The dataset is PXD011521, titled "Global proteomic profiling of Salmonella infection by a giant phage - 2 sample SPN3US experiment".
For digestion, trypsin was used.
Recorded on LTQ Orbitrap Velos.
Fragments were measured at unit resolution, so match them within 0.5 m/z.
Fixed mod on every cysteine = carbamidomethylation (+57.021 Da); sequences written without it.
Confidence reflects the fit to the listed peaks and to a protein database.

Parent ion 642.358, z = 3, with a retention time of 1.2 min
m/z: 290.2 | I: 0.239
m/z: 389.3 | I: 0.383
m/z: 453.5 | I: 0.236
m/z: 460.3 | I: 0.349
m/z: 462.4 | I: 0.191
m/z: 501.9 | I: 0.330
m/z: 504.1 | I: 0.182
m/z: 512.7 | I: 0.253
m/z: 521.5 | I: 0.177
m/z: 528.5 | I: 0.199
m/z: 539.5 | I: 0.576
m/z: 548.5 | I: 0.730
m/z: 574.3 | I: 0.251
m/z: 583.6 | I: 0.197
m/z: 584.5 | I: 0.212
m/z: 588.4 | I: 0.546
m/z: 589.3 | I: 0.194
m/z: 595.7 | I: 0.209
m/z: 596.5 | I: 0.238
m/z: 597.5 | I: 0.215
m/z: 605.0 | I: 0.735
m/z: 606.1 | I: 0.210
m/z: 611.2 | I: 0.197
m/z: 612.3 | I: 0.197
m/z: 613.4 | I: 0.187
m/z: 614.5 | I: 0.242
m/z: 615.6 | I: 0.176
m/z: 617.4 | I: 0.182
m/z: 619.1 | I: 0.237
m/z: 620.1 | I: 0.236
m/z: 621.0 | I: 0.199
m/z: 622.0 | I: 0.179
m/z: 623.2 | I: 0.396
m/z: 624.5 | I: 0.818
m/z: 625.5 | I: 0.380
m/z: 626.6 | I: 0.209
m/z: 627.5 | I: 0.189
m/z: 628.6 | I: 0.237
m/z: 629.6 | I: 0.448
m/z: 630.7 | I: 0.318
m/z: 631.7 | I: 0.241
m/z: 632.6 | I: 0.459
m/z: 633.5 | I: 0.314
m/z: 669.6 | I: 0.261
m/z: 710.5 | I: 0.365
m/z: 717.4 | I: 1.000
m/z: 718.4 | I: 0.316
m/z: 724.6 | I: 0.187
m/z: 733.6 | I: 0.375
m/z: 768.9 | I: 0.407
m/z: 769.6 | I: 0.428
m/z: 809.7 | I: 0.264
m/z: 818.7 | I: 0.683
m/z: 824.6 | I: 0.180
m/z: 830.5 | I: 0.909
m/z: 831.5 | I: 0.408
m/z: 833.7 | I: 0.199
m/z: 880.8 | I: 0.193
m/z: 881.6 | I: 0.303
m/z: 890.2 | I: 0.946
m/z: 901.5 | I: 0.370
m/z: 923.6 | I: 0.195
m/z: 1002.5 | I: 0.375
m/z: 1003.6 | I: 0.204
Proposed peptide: LKQPANATVTAIEQAVE(me)K
Confidence: 90%
Other candidates: n/a
Molecular formula: C84H145N23O28
Bonds covered: 10 of 17
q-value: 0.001
Measured neutral mass: 1924.052 Da
Matched peaks:
290.2 y2
389.3 y3
453.5 b9-H2O^2+
460.3 y4
462.4 b9^2+
501.9 y9^2+
548.5 b11^2+
588.4 y5
589.3 y5 M+1
605.0 b12^2+ or y17^3+
669.6 b13^2+
717.4 y6
718.4 y6 M+1
724.6 b14-H2O^2+
733.6 b14^2+
768.9 b15^2+
818.7 b16^2+
824.6 b8
830.5 y7
831.5 y7 M+1
890.2 b17^2+
901.5 y8
923.6 b9
1002.5 y9
1003.6 y9 M+1